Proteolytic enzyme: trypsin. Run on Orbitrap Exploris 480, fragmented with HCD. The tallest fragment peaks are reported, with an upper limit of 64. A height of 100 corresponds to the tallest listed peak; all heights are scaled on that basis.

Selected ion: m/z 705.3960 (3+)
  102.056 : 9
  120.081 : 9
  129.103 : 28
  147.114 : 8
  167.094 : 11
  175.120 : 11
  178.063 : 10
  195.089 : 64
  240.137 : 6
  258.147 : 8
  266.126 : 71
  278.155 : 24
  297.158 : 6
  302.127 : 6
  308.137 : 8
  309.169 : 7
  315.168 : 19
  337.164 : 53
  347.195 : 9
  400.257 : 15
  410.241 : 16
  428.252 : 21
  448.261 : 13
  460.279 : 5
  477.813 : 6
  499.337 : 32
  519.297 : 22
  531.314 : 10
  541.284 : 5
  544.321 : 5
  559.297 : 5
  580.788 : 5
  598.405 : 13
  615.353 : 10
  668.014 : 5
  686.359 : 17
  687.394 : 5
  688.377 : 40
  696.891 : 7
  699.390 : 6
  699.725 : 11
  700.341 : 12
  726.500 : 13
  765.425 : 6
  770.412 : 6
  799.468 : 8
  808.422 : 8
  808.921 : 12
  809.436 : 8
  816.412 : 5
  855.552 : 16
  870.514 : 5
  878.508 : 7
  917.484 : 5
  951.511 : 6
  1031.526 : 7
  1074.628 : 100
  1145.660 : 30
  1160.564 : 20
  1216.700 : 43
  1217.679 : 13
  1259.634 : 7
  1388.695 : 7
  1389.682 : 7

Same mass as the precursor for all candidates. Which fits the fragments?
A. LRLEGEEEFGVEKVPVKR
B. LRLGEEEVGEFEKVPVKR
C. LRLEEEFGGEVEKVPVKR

Which one? C, LRLEEEFGGEVEKVPVKR. Count the b and y ions that match: 11 for A, 8 for B and 14 for C.

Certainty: high
Annotation: {"immonium E": 102.056, "immonium F": 120.081, "y1": 175.120, "y8++": 477.813, "y4": 499.337, "b10++": 580.788, "y5": 598.405, "prec-H2O+++": 699.390, "prec-NH3+++": 699.725, "y6": 726.500, "b6": 770.412, "b14++": 808.422, "b14++ isotope": 808.921, "y7": 855.552, "b7": 917.484, "b9": 1031.526, "b10": 1160.564, "b11": 1259.634, "b12": 1388.695}
Probably mixed in: GHAAPVLYAALAEK/2 at m/z 705.89, with y1 147.114, b2 195.089, b3 266.126, b4 337.164, y3 347.195, y4 460.279, y5 531.314, y7 765.425, b8 809.436, y8 878.508, b10 951.511, y10 1074.628, y11 1145.660, y12 1216.700